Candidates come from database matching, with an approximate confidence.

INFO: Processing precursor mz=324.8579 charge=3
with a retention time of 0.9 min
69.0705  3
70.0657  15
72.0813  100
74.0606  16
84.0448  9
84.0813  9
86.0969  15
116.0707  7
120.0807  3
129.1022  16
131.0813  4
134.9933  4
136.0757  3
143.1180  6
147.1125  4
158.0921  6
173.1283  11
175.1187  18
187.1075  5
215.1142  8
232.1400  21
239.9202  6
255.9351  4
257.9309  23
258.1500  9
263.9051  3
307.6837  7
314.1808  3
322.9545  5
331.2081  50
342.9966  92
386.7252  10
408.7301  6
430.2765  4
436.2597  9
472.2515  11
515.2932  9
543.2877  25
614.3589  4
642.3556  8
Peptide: TVRDAVVGR
Confidence: 99%
Formula: C40H73N15O13; Theoretical neutral mass: 971.5512 Da; Mass error: +0.7 ppm; Matched intensity: 56%; Bonds covered: 7 of 8; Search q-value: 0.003; Protein: Atlastin-3 (ATL3, Q6DD88); Precursor neutral mass: 971.552 Da
Matched peaks: y1 175.1187, y2 232.1400, y3 331.2081, y4 430.2765, y7(2+) 386.7252, y7(3+) 258.1500, y8(2+) 436.2597, b4 472.2515, b5 543.2877, b6 642.3556, y1-NH3 158.0921, y2-NH3 215.1142, y3-NH3 314.1808, a1 74.0606, a2 173.1283, a5 515.2932, a6 614.3589, imm. V 72.0813

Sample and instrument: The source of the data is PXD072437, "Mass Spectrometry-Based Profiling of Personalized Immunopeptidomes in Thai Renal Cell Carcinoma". The origin of the sample is Homo sapiens. The sample: material: kidney tumour tissue; clinical group: renal cell carcinoma; extract: HLA class I immunopeptides (W6/32 immunoprecipitation); fraction: 10. No protease step here; the peptides were measured undigested. Acquisition instrument: Q Exactive HF.